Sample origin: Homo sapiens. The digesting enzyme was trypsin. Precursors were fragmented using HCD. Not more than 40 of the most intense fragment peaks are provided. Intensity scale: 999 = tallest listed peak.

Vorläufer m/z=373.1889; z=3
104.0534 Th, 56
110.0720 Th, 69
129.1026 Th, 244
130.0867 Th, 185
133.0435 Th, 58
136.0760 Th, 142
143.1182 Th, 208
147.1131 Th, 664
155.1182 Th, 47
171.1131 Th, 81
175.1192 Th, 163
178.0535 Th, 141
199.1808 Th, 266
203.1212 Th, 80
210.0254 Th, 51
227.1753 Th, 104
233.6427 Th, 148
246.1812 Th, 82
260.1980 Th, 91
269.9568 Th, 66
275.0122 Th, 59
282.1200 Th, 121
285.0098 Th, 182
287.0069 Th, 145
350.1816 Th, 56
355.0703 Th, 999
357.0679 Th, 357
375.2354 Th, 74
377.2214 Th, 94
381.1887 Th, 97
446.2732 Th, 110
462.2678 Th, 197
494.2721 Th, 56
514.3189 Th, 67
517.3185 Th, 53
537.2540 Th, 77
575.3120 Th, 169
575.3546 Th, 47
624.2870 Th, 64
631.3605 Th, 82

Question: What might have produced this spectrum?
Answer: GSHVLSC[+57.0215]MVK [almost certain, 99%]

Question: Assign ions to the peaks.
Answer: 147.1131 -> y1 | 246.1812 -> y2 | 377.2214 -> y3 | 537.2540 -> y4 | 624.2870 -> y5 | 282.1200 -> b3 | 381.1887 -> b4 | 494.2721 -> b5 | 129.1026 -> y1-H2O | 130.0867 -> y1-NH3 | 104.0534 -> M immonium | 110.0720 -> H immonium | 133.0435 -> C(cam) immonium

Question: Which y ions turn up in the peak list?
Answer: y1, y2, y3, y4 and y5.

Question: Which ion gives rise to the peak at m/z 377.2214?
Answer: m/z 377.2214: y3, the last 3 residues (MVK), charge 1+.